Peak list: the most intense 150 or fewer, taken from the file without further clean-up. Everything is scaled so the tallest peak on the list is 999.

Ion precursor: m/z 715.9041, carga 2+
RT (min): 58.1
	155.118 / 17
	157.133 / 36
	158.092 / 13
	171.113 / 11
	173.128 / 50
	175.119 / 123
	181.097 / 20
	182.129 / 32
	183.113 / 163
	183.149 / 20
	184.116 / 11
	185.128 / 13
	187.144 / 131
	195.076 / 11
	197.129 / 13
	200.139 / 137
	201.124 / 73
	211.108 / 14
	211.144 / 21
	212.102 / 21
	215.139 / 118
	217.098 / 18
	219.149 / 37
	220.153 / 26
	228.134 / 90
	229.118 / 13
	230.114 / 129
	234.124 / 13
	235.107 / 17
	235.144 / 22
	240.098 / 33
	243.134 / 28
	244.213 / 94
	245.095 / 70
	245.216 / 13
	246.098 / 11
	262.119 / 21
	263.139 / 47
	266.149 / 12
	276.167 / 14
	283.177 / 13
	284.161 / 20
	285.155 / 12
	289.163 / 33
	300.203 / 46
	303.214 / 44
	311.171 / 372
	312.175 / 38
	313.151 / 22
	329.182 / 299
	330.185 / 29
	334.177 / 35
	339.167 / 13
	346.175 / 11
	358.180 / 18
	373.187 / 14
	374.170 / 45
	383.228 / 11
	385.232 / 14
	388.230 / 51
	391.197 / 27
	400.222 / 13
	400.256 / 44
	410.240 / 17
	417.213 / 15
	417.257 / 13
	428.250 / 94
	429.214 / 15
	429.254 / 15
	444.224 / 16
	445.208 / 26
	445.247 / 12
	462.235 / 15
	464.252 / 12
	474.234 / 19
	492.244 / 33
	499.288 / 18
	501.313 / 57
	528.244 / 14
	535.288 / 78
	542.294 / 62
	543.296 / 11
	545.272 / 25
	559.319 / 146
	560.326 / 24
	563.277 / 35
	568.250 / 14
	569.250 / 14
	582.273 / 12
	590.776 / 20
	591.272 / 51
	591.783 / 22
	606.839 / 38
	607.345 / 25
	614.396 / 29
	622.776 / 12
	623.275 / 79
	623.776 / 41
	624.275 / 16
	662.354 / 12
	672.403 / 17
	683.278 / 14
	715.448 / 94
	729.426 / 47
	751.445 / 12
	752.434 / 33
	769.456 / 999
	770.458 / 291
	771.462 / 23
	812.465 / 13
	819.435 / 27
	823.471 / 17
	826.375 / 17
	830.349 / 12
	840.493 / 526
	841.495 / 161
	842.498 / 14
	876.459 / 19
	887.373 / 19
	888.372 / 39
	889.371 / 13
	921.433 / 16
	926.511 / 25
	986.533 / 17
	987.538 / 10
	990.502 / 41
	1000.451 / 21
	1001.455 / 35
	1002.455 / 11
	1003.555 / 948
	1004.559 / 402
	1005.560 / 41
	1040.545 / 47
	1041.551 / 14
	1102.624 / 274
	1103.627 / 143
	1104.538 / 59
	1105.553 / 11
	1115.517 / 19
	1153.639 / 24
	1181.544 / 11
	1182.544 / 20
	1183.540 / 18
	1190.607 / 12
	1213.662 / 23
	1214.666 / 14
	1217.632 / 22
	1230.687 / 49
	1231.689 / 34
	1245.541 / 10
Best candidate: VTQVYAPLPSVTR (prob. 99%)
Molecular formula: C65H107N17O19
Precursor error: +0.5 ppm
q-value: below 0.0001
Ion assignments: 158.092 [y1-NH3] | 173.128 [a2] | 175.119 [y1] | 183.113 [b2-H2O] | 183.149 [int(PL-CO)] | 184.116 [b2-H2O iso1] | 200.139 [int(QV-CO)] | 201.124 [b2] | 211.144 [int(PL)] | 212.102 [int(TQ-H2O)] | 228.134 [int(QV)] | 230.114 [int(TQ)] | 235.107 [int(YA)] | 235.144 [int(VY-CO)] | 263.139 [int(VY)] | 266.149 [int(PSV-H2O)] | 276.167 [y2] | 284.161 [int(PSV)] | 311.171 [b3-H2O] | 312.175 [b3-H2O iso1] | 329.182 [b3] | 330.185 [b3 iso1] | 334.177 [int(VYA)] | 385.232 [y7++] | 391.197 [int(QVY)] | 400.256 [a4] | 410.240 [b4-H2O] | 428.250 [b4] | 429.254 [b4 iso1] | 445.247 [int(YAPL)] | 462.235 [int(QVYA)] | 492.244 [int(TQVY)] | 542.294 [y5-NH3] | 543.296 [y5-NH3 iso1] | 559.319 [y5] | 560.326 [y5 iso1] | 606.839 [y11-H2O++] | 607.345 [y11-H2O++ iso1] | 662.354 [b6] | 672.403 [y6] | 751.445 [y7-H2O] | 752.434 [y7-NH3] | 769.456 [y7] | 770.458 [y7 iso1] | 771.462 [y7 iso2] | 823.471 [y8-NH3] | 840.493 [y8] | 841.495 [y8 iso1] | 842.498 [y8 iso2] | 986.533 [y9-NH3] | 987.538 [y9-NH3 iso1] | 1003.555 [y9] | 1004.559 [y9 iso1] | 1005.560 [y9 iso2] | 1102.624 [y10] | 1103.627 [y10 iso1] | 1213.662 [y11-NH3] | 1214.666 [y11-NH3 iso1] | 1230.687 [y11] | 1231.689 [y11 iso1]
Likely also present: TLLNNM[+15.9949]DIIVNR (2+, m/z 716.39): 215.139 [b2] | 289.163 [y2] | 388.230 [y3] | 501.313 [y4] | 614.396 [y5] | 729.426 [y6] | 876.459 [y7] | 990.502 [y8] | 1217.632 [y10]

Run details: Source organism: Entamoeba histolytica HM-1:IMSS. Experimental condition: strain: HM-1:IMSS; material: trophozoites; genotype: empty vector (pEhEx-HA mock); treatment: DSP crosslinking; medium: BIS medium; extract: anti-HA co-immunoprecipitation eluate. Digested with trypsin. Measurements were performed with Orbitrap Fusion Lumos as the instrument.